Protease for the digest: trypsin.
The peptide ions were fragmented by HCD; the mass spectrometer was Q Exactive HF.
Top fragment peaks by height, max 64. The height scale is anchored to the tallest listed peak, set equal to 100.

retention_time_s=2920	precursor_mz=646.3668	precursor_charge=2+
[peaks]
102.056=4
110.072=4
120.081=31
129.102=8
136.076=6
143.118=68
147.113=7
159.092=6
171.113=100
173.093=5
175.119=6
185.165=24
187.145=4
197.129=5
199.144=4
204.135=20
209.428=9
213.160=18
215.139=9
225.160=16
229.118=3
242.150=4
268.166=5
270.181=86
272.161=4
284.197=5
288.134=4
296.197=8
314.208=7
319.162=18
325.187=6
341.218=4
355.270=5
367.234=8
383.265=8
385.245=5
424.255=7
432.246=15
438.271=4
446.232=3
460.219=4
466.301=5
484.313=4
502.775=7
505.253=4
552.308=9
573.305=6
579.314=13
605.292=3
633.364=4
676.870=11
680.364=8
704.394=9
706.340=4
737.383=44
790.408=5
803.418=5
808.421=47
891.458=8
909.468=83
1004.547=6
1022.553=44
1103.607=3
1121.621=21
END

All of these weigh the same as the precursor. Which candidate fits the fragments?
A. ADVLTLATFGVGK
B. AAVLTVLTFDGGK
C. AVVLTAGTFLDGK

C; AVVLTAGTFLDGK.

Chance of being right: 99%
Explained peaks:
mz,ion
120.081,immonium F
129.102,y1-H2O
143.118,a2
147.113,y1
171.113,b2
173.093,int. TA
185.165,int. VL-CO
187.145,int. LT-CO
197.129,int. LT-H2O
199.144,int. VV
204.135,y2
213.160,int. VL
215.139,int. LT
229.118,int. LD
270.181,b3
296.197,int. VLT-H2O
314.208,int. VLT
319.162,y3
355.270,a4
383.265,b4
385.245,int. VLTA
432.246,y4
446.232,y9-H2O^2+
466.301,b5-H2O
484.313,b5
502.775,y10-H2O^2+
552.308,y11-H2O^2+
579.314,y5
680.364,y6
737.383,y7
790.408,y8-H2O
808.421,y8
891.458,y9-H2O
909.468,y9
1004.547,y10-H2O
1022.553,y10
1103.607,y11-H2O
1121.621,y11